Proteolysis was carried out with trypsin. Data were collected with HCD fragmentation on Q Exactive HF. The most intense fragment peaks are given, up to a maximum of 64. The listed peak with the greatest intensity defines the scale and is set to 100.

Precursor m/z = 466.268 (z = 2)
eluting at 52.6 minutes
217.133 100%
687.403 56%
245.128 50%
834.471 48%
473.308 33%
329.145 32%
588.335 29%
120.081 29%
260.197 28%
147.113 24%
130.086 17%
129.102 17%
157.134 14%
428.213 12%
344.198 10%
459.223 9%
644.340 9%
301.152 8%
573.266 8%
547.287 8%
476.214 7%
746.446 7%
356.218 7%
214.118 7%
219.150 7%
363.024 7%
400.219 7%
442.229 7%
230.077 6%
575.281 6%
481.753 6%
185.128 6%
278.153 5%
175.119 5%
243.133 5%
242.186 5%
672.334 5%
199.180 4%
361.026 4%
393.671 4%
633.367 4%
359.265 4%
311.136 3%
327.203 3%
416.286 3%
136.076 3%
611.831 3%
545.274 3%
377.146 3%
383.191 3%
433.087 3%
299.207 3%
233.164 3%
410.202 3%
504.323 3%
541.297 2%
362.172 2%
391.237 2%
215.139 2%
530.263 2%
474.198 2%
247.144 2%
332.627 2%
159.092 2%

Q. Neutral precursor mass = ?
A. 930.521 Da [(m/z − 1.00728) × 2].

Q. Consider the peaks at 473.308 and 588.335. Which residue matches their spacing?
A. The separation is 115.027, consistent with aspartate (D) at residue mass 115.027.

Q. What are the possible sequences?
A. {"KSQDNVIK": "99%"}

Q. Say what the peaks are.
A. 147.113 y1, 260.197 y2, 359.265 y3, 473.308 y4, 588.335 y5, 459.223 b4, 573.266 b5, 672.334 b6, 129.102 y1-H2O, 130.086 y1-NH3, 242.186 y2-H2O, 644.340 a6, 327.203 int(NVI), 329.145 int(DNV), 442.229 int(DNVI)

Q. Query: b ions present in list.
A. b4, b5 and b6.

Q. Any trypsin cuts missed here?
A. 1: after K1.